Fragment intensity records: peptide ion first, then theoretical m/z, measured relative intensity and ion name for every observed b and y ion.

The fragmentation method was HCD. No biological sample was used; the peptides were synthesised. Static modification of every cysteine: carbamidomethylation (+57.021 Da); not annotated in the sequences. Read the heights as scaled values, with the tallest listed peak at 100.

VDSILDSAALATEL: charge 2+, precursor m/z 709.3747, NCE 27
132.102   78 = y1; 215.103   54 = b2; 261.145   87 = y2; 302.135   60 = b3; 362.192   59 = y3; 415.219   50 = b4;
433.229   32 = y4; 528.303   48 = b5; 546.313   25 = y5; 617.350   18 = y6; 801.399   38 = b8; 872.436   100 = b9;
985.520   72 = b10; 1056.557   32 = b11

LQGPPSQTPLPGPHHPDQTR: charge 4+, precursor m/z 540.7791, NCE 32
175.119   2 = y1; 242.150   10 = b2; 299.171   4 = b3; 308.656   2 = y5++; 377.186   2 = y6++; 381.188   8 = y10+++;
404.225   7 = y3; 445.715   2 = y7++; 493.277   1 = b5; 494.241   5 = y8++; 522.752   7 = y9++; 571.279   100 = y10++;
580.309   3 = b6; 616.305   24 = y5; 621.315   1 = y17+++; 627.821   8 = y11++; 628.983   2 = b18+++; 676.347   30 = y12++;
708.367   6 = b7; 726.871   7 = y13++; 753.364   9 = y6; 809.415   5 = b8; 834.416   1 = y15++; 882.942   5 = y16++;
1044.497   2 = y9; 1141.550   5 = y10

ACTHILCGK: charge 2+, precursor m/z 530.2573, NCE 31
147.113   22 = y1; 204.134   40 = y2; 232.075   52 = b2; 333.123   9 = b3; 364.165   55 = y3; 364.200   19 = y6++;
414.723   54 = y7++; 470.182   44 = b4; 477.249   79 = y4; 494.739   76 = y8++; 583.266   39 = b5; 590.333   72 = y5;
696.350   27 = b6; 727.392   69 = y6; 828.440   100 = y7; 856.380   16 = b7; 913.402   8 = b8; 988.470   2 = y8

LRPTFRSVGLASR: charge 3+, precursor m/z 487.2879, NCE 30
175.119   19 = y1; 262.151   2 = y2; 270.192   15 = b2; 333.188   6 = y3; 386.235   10 = b6++; 429.751   2 = b7++;
446.272   3 = y4; 496.785   2 = y9++; 503.294   19 = y5; 507.796   8 = b9++; 547.309   4 = y10++; 564.338   5 = b10++;
595.836   100 = y11++; 599.856   11 = b11++; 602.362   5 = y6; 615.361   3 = b5; 643.372   13 = b12++; 689.394   13 = y7

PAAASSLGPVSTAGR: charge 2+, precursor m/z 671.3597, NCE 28
169.097   30 = b2; 175.119   4 = y1; 232.140   4 = y2; 240.134   49 = b3; 303.178   2 = y3; 311.171   35 = b4;
398.203   16 = b5; 404.225   4 = y4; 485.235   11 = b6; 491.257   11 = y5; 587.315   2 = y13++; 598.320   14 = b7;
655.341   8 = b8; 687.378   42 = y7; 744.400   100 = y8; 857.484   26 = y9; 944.516   31 = y10; 1031.548   43 = y11;
1102.585   20 = y12; 1173.622   24 = y13; 1244.659   7 = y14

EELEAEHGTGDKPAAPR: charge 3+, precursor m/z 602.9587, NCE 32
175.119   4 = y1; 256.153   45 = y5++; 259.092   39 = b2; 272.172   4 = y2; 320.200   8 = y6++; 343.209   8 = y3;
414.246   17 = y4; 456.749   3 = y9++; 485.259   16 = y10++; 501.219   6 = b4; 511.299   100 = y5; 553.789   52 = y11++;
618.310   19 = y12++; 639.394   16 = y6; 653.829   57 = y13++; 718.350   54 = y14++; 774.892   59 = y15++; 811.442   6 = y8;
839.413   10 = y16++; 912.490   7 = y9; 969.511   20 = y10; 1168.475   3 = b11

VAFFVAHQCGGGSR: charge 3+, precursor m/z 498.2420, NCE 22
171.113   21 = b2; 175.119   1 = y1; 318.181   5 = b3; 361.156   1 = y7++; 376.194   1 = y4; 429.685   5 = y8++;
433.215   2 = y5; 465.204   13 = y9++; 514.738   24 = y10++; 564.318   1 = b5; 588.272   40 = y11++; 593.246   2 = y6;
661.807   100 = y12++; 697.325   34 = y13++; 721.305   2 = y7; 772.414   1 = b7; 858.364   2 = y8; 929.401   2 = y9;
1028.469   1 = y10